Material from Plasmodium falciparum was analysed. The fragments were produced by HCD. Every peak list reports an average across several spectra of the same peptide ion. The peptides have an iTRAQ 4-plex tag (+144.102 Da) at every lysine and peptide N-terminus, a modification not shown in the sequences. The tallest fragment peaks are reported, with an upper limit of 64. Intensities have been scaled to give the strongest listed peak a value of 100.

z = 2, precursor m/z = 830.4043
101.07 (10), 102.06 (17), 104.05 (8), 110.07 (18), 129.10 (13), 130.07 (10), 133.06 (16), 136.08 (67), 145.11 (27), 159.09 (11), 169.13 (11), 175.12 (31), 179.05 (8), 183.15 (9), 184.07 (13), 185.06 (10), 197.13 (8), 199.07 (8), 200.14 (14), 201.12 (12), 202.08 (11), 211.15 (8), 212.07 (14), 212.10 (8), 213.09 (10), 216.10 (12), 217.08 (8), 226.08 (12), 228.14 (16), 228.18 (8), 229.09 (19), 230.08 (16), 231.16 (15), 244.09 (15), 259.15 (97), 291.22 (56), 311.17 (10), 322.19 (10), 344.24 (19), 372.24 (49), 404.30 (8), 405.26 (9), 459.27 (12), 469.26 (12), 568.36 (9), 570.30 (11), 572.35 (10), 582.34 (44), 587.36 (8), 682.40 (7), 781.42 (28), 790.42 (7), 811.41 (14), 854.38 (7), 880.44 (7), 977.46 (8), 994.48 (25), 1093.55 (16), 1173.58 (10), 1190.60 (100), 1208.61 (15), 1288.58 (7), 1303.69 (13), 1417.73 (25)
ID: NLPVNS(+79.97)NDLFFR - 0.99
Monoisotopic mass: 1658.7940 Da
Matched intensity: 51%
Backbone bonds with an ion: 9 of 11
Stretches of unproven order: P3-V4, N7-D8
Ions assigned:
145.11,whole tag
169.13,internal PV-28
175.12,y1
183.15,internal LP-28
197.13,internal PV
202.08,internal ND-28
211.15,internal LP
230.08,internal ND
231.16,a1
259.15,b1
311.17,internal PVN
322.19,y2
344.24,a2
372.24,b2
469.26,y3
568.36,b4
582.34,y4
682.40,b5
781.42,prec-98^2+
811.41,y6
880.44,y7-98
994.48,y8-98
1190.60,y10-98
1288.58,y10
1303.69,y11-98